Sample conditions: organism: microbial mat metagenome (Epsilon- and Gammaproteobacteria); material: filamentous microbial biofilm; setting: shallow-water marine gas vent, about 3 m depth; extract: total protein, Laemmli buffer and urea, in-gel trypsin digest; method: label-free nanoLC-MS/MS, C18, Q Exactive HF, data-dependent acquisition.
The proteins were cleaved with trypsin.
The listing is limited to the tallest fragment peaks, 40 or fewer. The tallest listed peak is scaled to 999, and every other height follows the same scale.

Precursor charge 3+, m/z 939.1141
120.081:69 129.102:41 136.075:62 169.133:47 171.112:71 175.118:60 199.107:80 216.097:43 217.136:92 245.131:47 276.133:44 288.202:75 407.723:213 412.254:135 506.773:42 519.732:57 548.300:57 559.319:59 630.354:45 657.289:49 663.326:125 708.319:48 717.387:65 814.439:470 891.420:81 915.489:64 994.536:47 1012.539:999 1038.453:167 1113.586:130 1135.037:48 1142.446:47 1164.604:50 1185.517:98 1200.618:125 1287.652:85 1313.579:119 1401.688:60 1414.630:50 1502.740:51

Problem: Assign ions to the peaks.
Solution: 175.118 -> y1 +R, 288.202 -> y2 +I, 559.319 -> y5 +AAE, 630.354 -> y6 +A, 717.387 -> y7 +S, 814.439 -> y8 +P, 407.723 -> y8++, 915.489 -> y9 +T, 1200.618 -> y12 +ATP[+15.9949], 1287.652 -> y13 +S, 1401.688 -> y14 +N, 1502.740 -> y15 +T, 245.131 -> b2 +IM, 548.300 -> b4 +FR, 663.326 -> b5 +D, 891.420 -> b7 +PM, 1038.453 -> b8 +M[+15.9949], 519.732 -> b8++, 1185.517 -> b9 +F, 1313.579 -> b10 +Q, 657.289 -> b10++, 1414.630 -> b11 +T, 217.136 -> a2, 171.112 -> int. TP-CO, 199.107 -> int. TP, 216.097 -> int. TN, 276.133 -> int. FQ, 120.081 -> imm F

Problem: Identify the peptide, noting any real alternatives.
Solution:
1) IMFRDPMM[+15.9949]FQTNSATP[+15.9949]TPSAAAEIR 90%
2) IMFRDPM[+15.9949]MFQTNSATP[+15.9949]TPSAAAEIR 5%
Localization is not certain.

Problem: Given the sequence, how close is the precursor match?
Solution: m/z calculated: 939.1119. Resulting error: +2.3 ppm.

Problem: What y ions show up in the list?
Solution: y1, y2, y5, y6, y7, y8, y9, y12, y13, y14 and y15.

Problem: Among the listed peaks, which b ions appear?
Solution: b2, b4, b5, b7, b8, b9, b10 and b11.